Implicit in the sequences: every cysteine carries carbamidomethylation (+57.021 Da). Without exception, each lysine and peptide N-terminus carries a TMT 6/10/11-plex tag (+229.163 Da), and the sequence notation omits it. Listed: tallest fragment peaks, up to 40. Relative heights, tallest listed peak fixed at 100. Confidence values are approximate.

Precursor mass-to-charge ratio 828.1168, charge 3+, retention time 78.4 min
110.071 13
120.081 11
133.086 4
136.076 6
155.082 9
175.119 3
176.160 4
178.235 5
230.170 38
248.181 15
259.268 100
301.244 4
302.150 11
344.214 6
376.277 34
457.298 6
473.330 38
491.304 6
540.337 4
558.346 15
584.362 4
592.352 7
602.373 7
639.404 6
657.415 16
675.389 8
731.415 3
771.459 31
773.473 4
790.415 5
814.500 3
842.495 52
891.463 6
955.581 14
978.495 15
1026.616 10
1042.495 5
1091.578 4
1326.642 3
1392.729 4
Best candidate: NITVNAIAPGFISTDM[+15.9949]TDK (almost certain, 99%)
Modified residues: oxidation on M16 | Formula: C103[13C]8H182N24[15N]2O35S | Theoretical neutral mass: 2481.3191 Da | Mass error: +3.8 ppm | Backbone bonds with an ion: 12 of 18 | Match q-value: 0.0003 | Protein match: 3-oxoacyl-[acyl-carrier-protein] reductase FabG (fabG, P51831) | Location: 176-194 | Species: Bacillus subtilis | Measured neutral mass: 2481.329 Da | Order not shown by the fragments: P9-I12, S13-M16
Ions assigned:
110.071 13 ?
120.081 11 imm(F)
133.086 4 ?
136.076 6 ?
155.082 9 internal PG
175.119 3 ?
176.160 4 ?
178.235 5 ?
230.170 38 whole tag
248.181 15 ?
259.268 100 ?
301.244 4 ?
302.150 11 internal PGF
344.214 6 b1
376.277 34 y1
457.298 6 b2
473.330 38 ?
491.304 6 y2
540.337 4 b3-18
558.346 15 b3
584.362 4 ?
592.352 7 y3
602.373 7 ?
639.404 6 b4-18
657.415 16 b4
675.389 8 y4-64
731.415 3 ?
771.459 31 b5
773.473 4 ?
790.415 5 y5-64
814.500 3 a6
842.495 52 b6
891.463 6 y6-64
955.581 14 b7
978.495 15 y7-64
1026.616 10 b8
1042.495 5 y7
1091.578 4 y8-64
1326.642 3 ?
1392.729 4 y11-64

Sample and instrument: The biological source of the sample is Bacillus subtilis PY79. Sample conditions: strain: PY79; material: mature spores; extract: high pH reversed-phase peptide fraction; fraction: 5. Cleaved with trypsin. Note that the instrument was Orbitrap Fusion.